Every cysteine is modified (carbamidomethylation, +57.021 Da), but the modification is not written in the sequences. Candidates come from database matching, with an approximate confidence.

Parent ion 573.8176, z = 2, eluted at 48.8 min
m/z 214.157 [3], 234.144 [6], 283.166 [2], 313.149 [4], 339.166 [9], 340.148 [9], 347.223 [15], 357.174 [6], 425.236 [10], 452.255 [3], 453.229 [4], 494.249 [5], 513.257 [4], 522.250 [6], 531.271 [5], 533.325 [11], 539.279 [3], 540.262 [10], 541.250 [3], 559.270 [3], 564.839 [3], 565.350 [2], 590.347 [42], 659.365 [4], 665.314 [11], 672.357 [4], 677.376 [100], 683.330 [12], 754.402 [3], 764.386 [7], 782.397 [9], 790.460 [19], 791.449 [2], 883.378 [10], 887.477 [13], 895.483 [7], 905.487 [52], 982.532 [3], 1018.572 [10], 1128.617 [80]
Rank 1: QLDLSGSVLSK
Probability: 0.99
Modified residues: none
Theoretical neutral mass: 1145.6292 Da
Intensity explained: 66%
From protein: NACHT, LRR and PYD domains-containing protein 5 (NLRP5, Q647I9)
Position in protein: 684-694
Species: Bos taurus
Order taken from the database: S7-V8, S10-K11
Explained peaks:
y2 234.144
y3 347.223
y5 533.325
y6 590.347
y7 677.376
y8 790.460
y9 905.487
y10 1018.572
b3 357.174
y7-H2O 659.365
y9-H2O 887.477
b3-H2O 339.166
b3-NH3 340.148
b4-NH3 453.229
b5-H2O 539.279
b5-NH3 540.262
b7-H2O 683.330
b8-H2O 782.397
b9-H2O 895.483

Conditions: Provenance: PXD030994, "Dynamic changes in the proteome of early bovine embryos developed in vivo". Species sampled: Bos taurus. The sample was digested using trypsin. Mass spectrometer: timsTOF Pro.